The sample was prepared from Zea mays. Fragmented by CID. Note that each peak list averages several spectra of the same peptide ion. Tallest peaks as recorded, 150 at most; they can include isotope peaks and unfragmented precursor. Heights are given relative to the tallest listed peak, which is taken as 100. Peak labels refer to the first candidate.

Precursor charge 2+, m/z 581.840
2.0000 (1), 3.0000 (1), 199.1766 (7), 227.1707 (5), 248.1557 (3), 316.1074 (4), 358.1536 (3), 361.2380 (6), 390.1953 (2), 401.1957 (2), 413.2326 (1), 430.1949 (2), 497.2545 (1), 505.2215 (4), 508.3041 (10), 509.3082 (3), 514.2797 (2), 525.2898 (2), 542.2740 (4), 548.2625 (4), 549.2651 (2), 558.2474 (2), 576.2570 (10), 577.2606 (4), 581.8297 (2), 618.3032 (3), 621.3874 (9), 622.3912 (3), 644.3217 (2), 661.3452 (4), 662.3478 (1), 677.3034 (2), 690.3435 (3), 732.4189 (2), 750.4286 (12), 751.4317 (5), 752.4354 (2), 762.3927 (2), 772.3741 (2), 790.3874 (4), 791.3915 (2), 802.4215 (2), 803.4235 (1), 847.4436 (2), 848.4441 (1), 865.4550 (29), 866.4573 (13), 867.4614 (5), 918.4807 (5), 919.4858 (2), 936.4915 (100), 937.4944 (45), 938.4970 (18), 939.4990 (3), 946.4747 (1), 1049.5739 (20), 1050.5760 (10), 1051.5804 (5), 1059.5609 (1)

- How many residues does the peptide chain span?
  10 residues long.

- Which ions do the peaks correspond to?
  - y2, 248.1557
- y3, 361.2380
- y4, 508.3041
- y5, 621.3874
- y6, 750.4286
- y7, 865.4550
- y8, 936.4915
- y9, 1049.5739
- y9 2+, 525.2898
- b2, 227.1707
- b4, 413.2326
- b5, 542.2740
- b7, 802.4215
- y6-H2O, 732.4189
- y7-H2O, 847.4436
- y8-H2O, 918.4807
- a2, 199.1766
- a5, 514.2797
- precursor 2+, 581.8297
- internal-ADE, 316.1074
- internal-DEL, 358.1536
- internal-ELF, 390.1953
- internal-DELF, 505.2215
- y4 iso1, 509.3082
- y5 iso1, 622.3912
- y6 iso1, 751.4317
- y6 iso2, 752.4354
- b7 iso1, 803.4235
- y7-H2O iso1, 848.4441
- y7 iso1, 866.4573
- y7 iso2, 867.4614
- y8-H2O iso1, 919.4858
- y8 iso1, 937.4944
- y8 iso2, 938.4970
- y8 iso3, 939.4990
- y9 iso1, 1050.5760
- y9 iso2, 1051.5804

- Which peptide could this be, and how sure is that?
    LLADELFLTK [0.99]

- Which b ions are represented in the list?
  b2, b4, b5 and b7.

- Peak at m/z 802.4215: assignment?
  What appears at m/z 802.4215 is b7, namely the first 7 residues (LLADELF), charge 1+.

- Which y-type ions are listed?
  y2, y3, y4, y5, y6, y7, y8 and y9.